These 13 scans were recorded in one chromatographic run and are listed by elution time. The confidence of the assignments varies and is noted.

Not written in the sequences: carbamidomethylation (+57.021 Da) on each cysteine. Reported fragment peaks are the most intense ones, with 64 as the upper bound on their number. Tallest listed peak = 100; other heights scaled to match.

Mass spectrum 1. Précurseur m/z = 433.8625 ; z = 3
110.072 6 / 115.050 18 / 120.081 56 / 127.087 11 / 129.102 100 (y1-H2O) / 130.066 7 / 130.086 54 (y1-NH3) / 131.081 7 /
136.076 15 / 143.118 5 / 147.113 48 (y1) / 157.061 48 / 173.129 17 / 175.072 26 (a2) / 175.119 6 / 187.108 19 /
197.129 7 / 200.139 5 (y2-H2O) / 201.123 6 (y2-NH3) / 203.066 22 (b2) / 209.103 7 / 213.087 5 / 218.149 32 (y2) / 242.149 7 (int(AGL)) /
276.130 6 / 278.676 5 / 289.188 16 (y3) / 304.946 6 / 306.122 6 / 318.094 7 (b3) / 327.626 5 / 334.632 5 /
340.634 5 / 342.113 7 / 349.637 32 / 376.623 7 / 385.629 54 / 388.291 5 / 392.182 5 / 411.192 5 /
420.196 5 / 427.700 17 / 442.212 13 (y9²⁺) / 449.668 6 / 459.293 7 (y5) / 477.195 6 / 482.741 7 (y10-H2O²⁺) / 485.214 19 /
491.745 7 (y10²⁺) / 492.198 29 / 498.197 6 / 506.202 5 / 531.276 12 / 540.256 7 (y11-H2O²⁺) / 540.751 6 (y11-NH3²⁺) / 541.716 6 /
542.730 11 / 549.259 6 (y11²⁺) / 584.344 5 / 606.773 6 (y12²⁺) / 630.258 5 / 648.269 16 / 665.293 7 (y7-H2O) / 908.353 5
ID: SDDVTVDAGLAAK + a calcium ion in place of two protons (+37.947 Da) (site open) - good

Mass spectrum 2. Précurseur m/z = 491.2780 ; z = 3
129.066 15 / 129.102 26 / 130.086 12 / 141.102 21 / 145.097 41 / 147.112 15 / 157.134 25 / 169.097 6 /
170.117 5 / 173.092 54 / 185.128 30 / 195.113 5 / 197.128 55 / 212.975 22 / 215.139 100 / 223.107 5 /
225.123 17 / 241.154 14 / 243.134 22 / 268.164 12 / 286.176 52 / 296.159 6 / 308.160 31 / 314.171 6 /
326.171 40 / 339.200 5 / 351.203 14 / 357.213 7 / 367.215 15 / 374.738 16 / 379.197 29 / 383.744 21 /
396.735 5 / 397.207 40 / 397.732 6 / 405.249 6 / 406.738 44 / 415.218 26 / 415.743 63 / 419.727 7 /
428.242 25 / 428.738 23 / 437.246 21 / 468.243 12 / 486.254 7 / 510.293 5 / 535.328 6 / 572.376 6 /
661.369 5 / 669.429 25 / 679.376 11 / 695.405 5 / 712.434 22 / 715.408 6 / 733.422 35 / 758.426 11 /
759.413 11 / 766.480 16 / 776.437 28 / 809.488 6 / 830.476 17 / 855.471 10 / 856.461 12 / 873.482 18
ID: unidentified

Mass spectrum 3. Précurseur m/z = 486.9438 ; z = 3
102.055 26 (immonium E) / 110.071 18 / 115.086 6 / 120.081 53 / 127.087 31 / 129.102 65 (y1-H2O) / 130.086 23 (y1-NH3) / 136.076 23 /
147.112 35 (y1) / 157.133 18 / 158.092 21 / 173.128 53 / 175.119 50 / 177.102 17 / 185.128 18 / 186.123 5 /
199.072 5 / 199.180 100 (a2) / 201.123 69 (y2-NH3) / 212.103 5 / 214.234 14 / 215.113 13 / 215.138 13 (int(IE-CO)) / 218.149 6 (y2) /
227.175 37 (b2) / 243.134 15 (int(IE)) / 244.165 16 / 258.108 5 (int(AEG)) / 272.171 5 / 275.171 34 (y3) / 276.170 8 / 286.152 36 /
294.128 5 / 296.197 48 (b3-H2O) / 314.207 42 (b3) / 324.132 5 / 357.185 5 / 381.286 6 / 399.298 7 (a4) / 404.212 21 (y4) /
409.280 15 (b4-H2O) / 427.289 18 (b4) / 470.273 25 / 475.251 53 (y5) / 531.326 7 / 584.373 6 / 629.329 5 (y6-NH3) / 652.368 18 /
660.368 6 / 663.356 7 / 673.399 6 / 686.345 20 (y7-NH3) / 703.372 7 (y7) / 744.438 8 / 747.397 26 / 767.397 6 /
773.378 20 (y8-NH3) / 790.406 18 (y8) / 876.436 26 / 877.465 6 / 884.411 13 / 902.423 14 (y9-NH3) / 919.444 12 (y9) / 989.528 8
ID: ILSLIESGK(carb)AEGAK - good
Calculated monoisotopic mass: 1457.8090 Da; Precursor error: +0.4 ppm; Residues the ladder does not order: G8-K9

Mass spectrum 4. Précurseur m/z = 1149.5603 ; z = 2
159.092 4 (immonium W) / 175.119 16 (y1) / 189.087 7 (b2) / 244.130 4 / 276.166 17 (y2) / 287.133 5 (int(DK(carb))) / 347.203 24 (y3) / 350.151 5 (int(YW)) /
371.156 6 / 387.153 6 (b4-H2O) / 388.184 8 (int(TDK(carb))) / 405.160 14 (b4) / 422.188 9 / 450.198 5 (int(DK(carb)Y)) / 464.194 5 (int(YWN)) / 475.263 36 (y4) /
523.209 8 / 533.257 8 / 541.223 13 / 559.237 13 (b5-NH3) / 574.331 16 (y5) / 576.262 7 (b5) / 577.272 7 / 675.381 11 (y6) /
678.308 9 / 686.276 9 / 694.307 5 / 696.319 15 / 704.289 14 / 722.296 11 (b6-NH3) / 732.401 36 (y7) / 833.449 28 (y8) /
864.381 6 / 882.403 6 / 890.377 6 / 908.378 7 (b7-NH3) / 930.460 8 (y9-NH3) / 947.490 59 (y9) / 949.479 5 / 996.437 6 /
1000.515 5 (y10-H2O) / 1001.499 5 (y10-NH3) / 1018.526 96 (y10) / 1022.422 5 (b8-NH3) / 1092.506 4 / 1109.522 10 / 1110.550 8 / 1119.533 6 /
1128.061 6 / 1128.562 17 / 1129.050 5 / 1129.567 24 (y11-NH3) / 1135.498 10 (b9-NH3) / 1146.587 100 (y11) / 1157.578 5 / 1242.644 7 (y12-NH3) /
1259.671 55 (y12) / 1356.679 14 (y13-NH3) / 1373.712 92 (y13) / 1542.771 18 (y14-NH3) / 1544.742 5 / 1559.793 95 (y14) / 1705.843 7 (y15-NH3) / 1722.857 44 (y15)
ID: TSTDK(carb)YWNLQANTGTVQATR - good
Calculated monoisotopic mass: 2297.1036 Da; Precursor error: +1.0 ppm; Residues the ladder does not order: T1-S2, T3-D4

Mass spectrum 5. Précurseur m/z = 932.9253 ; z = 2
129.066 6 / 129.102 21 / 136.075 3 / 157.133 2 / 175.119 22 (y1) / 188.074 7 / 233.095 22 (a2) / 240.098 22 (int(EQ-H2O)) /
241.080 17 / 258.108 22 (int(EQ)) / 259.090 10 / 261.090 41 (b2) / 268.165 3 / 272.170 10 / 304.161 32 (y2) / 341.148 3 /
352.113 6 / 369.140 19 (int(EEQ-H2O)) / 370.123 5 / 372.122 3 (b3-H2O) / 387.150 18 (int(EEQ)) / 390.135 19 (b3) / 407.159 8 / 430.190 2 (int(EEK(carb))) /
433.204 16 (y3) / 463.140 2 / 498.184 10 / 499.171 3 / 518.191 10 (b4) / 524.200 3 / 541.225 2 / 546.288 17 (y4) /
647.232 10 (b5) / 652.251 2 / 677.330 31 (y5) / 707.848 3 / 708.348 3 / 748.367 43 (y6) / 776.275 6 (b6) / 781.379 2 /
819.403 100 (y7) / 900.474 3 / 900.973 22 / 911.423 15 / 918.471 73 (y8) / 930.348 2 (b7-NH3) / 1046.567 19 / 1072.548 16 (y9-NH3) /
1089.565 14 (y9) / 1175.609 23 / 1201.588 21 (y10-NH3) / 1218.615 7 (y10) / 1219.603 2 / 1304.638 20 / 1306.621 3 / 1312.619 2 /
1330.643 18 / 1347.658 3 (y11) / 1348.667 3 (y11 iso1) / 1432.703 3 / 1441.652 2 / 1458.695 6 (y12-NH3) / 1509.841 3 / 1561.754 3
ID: MEEQEEK(carb)VAAMLEER - good
Calculated monoisotopic mass: 1863.8343 Da; Precursor error: +1.0 ppm; Residues the ladder does not order: M1-E2

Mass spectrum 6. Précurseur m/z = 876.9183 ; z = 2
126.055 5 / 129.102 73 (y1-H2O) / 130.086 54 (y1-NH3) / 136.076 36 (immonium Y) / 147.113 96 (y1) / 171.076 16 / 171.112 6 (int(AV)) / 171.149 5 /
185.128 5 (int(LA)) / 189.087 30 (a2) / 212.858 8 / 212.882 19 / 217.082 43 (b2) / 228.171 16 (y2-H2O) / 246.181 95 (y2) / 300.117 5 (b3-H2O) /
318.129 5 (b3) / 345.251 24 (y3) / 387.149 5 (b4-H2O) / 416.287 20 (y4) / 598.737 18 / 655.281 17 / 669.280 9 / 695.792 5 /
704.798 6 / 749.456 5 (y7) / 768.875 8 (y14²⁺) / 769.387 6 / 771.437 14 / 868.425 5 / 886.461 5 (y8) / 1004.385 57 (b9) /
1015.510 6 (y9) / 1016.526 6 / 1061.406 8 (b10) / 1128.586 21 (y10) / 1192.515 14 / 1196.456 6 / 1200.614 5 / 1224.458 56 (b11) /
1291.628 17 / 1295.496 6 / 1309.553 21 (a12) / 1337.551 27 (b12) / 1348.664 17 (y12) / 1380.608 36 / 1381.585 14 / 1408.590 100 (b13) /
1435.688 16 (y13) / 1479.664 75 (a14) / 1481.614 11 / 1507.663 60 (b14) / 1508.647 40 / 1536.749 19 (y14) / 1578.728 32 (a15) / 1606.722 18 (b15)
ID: SETSGYLEDGYLAVVK with a sodium ion in place of a proton (+21.982 Da); the site is not settled - good

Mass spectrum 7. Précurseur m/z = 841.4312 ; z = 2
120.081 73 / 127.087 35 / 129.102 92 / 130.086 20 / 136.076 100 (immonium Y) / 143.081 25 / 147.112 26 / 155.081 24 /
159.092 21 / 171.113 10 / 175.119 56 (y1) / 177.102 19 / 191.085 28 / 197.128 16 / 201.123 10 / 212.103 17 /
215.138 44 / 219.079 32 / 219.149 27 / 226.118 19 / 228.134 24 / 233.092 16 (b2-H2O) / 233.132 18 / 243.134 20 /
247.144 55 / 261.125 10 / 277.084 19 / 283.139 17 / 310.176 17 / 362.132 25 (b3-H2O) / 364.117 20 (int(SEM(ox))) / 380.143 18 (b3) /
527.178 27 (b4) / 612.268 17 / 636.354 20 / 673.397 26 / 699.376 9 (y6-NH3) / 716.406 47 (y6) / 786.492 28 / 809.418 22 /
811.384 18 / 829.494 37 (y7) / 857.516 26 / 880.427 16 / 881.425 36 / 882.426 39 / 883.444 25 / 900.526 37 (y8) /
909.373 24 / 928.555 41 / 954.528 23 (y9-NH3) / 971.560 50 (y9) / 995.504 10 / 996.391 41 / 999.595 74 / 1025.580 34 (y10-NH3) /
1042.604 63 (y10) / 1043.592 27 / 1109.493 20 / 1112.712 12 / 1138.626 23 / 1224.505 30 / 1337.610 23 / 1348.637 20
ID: YSEM(ox)IAAALGALK(carb)ER - good
Calculated monoisotopic mass: 1680.8505 Da; Precursor error: -1.6 ppm; Residues the ladder does not order: Y1-E3, G10-E14

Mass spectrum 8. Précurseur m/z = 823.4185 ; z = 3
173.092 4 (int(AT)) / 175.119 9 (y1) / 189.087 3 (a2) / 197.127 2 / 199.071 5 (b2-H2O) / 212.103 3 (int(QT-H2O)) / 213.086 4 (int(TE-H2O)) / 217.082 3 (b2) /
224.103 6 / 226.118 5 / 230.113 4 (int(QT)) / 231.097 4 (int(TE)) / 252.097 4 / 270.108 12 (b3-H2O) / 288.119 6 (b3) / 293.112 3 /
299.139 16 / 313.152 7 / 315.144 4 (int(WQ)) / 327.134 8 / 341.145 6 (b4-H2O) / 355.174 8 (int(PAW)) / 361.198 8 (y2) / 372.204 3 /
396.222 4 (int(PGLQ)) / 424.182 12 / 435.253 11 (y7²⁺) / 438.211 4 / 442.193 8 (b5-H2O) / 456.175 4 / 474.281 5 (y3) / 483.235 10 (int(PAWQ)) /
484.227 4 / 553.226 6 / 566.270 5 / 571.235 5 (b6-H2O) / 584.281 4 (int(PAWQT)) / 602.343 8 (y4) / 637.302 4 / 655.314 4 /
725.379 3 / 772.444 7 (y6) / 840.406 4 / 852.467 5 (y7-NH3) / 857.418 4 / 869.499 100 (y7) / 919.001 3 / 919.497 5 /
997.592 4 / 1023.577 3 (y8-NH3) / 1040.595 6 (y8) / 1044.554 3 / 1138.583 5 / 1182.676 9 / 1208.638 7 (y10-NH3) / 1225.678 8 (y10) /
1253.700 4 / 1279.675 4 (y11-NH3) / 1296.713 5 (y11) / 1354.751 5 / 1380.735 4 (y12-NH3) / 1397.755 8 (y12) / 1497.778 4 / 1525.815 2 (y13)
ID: ESAATEPAWQTAGQK(carb)PGLQIWR - good
Calculated monoisotopic mass: 2467.2244 Da; Precursor error: +3.7 ppm; Residues the ladder does not order: E1-S2, A4-W9, G13-Q14, G17-L18

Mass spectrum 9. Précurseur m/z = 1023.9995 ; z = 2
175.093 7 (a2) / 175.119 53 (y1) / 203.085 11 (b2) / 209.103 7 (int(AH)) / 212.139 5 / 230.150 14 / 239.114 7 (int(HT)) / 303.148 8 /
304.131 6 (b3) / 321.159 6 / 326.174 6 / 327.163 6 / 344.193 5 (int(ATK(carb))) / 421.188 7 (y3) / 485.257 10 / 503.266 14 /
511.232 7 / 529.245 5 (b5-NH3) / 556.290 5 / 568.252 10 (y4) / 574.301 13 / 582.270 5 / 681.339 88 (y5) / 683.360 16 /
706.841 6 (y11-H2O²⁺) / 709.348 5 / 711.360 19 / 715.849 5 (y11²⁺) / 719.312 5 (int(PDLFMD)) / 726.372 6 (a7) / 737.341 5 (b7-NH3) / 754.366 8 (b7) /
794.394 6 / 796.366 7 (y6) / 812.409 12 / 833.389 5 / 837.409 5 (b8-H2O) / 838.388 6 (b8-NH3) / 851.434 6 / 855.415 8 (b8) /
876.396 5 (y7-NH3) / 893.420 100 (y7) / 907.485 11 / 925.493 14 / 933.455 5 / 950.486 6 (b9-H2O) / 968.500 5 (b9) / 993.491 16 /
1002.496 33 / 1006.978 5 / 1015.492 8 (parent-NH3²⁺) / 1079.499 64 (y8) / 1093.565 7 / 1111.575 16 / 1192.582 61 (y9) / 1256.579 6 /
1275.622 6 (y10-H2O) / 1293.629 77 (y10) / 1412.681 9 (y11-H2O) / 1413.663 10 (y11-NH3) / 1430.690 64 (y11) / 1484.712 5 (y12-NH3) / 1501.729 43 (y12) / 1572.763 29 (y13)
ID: MATK(carb)AAHTLWPDLFMDR - good
Calculated monoisotopic mass: 2045.9815 Da; Precursor error: +1.4 ppm; Residues the ladder does not order: M1-A2, M15-D16

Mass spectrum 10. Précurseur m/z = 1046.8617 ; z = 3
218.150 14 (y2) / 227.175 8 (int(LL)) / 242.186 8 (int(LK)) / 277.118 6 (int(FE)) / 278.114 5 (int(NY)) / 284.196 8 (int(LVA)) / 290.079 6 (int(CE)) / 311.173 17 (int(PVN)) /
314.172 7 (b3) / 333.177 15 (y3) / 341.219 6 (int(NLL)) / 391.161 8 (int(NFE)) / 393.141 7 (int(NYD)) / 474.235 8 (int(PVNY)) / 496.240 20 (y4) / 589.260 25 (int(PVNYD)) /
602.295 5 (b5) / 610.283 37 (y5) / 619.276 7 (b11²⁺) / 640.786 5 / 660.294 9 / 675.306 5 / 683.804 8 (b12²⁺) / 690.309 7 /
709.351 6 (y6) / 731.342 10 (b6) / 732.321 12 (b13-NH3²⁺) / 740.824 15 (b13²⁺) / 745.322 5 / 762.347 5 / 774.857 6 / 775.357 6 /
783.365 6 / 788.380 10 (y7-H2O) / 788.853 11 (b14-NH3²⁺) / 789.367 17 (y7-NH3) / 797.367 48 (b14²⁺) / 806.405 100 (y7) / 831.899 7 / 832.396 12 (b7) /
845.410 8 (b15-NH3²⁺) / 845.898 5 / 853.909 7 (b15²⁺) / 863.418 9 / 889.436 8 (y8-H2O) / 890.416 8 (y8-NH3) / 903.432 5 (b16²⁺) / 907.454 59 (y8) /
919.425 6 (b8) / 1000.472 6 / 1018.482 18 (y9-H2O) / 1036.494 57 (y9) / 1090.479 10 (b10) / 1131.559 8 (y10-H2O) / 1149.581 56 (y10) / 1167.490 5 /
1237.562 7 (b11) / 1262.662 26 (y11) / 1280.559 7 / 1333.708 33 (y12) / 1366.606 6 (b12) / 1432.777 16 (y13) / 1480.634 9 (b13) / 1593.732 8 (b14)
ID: AELKCETSGNFENLLVALLETPVNYDAK - fair

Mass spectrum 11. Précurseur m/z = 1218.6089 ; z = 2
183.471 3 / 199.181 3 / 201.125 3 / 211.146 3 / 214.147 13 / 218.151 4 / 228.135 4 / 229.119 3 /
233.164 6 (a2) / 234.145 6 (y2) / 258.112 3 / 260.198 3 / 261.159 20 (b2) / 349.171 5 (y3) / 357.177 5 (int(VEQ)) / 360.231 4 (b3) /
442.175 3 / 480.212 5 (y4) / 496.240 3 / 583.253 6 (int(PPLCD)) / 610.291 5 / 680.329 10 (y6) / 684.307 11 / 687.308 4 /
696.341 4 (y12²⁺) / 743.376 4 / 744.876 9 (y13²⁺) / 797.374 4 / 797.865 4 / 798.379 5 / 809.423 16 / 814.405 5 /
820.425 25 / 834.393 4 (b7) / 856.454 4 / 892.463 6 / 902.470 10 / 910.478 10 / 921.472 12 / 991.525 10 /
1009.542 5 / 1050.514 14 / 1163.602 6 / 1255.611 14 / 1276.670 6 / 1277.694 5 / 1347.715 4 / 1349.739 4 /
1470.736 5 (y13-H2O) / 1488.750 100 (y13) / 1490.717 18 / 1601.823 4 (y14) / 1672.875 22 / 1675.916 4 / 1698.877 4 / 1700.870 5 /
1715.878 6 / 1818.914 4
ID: FLVEQGCIPPLCDLLTVMDSK picked at isotope +1 - firm
Calculated monoisotopic mass: 2434.1946 Da; Residues the ladder does not order: F1-L2, E4-C7, P10-L15, T16-V17, S20-K21

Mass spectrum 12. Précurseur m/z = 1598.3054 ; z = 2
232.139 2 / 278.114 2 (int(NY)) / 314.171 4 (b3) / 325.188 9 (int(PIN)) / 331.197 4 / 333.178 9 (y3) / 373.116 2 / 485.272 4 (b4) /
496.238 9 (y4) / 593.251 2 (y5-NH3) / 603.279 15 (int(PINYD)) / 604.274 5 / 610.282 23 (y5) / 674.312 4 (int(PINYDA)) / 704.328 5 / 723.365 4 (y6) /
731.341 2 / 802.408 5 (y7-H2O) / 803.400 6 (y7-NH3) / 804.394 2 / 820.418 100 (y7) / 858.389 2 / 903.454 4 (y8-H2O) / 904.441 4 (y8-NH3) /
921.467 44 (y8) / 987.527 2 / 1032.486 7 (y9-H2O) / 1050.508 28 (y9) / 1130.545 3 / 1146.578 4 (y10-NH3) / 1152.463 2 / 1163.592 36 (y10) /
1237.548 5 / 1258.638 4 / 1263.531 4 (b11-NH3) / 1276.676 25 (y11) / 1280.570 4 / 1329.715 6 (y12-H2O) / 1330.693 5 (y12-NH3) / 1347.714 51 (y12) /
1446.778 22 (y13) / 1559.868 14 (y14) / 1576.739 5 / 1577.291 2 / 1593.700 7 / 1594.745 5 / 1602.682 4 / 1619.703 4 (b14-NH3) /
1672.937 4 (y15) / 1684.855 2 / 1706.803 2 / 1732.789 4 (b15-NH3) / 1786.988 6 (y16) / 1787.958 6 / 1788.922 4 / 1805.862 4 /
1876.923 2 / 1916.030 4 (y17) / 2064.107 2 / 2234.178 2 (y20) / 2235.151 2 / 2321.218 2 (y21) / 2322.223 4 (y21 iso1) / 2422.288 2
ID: AELK(carb)CETSGNFENLLVALLETPINYDAK - good
Calculated monoisotopic mass: 3194.5805 Da; Precursor error: +4.9 ppm; Residues the ladder does not order: A1-L3, C5-T7, G9-F11, D26-K28

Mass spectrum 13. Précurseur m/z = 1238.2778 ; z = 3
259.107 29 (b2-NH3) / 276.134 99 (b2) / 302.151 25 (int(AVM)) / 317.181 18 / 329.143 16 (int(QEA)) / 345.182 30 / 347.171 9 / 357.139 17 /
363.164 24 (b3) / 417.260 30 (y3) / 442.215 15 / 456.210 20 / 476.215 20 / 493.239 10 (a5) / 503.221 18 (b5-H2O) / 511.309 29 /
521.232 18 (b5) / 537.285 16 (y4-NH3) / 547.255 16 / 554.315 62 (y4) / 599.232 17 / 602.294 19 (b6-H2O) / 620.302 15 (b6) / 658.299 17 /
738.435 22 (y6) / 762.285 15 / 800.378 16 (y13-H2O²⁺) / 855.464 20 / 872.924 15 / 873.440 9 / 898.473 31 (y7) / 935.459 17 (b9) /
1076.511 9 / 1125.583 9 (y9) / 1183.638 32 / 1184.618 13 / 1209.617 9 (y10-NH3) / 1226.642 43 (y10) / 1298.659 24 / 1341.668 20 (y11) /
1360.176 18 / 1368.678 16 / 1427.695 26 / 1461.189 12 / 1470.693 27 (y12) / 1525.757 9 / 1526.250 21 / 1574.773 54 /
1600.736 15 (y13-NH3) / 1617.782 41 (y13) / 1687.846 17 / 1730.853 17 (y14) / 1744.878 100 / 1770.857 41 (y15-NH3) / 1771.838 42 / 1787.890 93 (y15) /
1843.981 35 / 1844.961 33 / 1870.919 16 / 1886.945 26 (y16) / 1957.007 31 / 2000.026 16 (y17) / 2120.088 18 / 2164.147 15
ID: FQSSAVMALQEASEAYLVGLFEDTNLCAIHAK(carb)R - good
Calculated monoisotopic mass: 3711.8025 Da; Precursor error: +2.4 ppm; Residues the ladder does not order: F1-Q2, S4-A5, M7-L9, Q10-Y16, N25-L26, A28-I29, A31-R33

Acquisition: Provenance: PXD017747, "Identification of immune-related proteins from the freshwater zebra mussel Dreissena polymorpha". The sample was taken from Dreissena polymorpha. Digestion protease: trypsin. The mass spectrometer used for acquisition was Q Exactive HF.